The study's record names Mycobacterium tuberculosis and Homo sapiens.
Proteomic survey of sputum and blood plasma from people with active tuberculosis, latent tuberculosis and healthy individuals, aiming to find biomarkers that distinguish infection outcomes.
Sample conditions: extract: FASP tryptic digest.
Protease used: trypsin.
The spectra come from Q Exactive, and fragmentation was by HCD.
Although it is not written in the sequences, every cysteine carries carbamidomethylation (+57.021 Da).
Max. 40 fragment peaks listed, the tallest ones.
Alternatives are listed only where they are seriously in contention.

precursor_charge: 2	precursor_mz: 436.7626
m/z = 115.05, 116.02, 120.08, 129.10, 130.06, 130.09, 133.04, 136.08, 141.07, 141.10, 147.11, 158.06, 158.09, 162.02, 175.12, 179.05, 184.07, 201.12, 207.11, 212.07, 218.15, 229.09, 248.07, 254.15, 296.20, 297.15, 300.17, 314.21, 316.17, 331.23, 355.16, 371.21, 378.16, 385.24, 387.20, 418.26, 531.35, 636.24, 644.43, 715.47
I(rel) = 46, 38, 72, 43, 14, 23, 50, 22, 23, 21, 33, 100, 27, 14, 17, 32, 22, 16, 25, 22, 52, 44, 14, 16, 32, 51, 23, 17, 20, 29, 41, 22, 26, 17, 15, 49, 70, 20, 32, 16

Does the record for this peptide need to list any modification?
Yes, it bears carbamylation on the N-terminus.

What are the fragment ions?
y1-18 at 129.10; y1-17 at 130.09; y1 at 147.11; b1 at 158.06; y2-17 at 201.12; b2-17 at 212.07; y2 at 218.15; b2 at 229.09; y3-17 at 314.21; y3 at 331.23; internal ALLS at 385.24; y4 at 418.26; y5 at 531.35; y6 at 644.43; y7 at 715.47

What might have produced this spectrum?
(carb)-NALLSLAK
Probability: 0.90
Could also be: n/a

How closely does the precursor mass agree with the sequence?
Theory gives m/z 436.7636; the error is then -2.4 ppm.

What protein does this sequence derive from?
Annexin A1 (ANXA1, P04083, Homo sapiens), residues 178 to 185.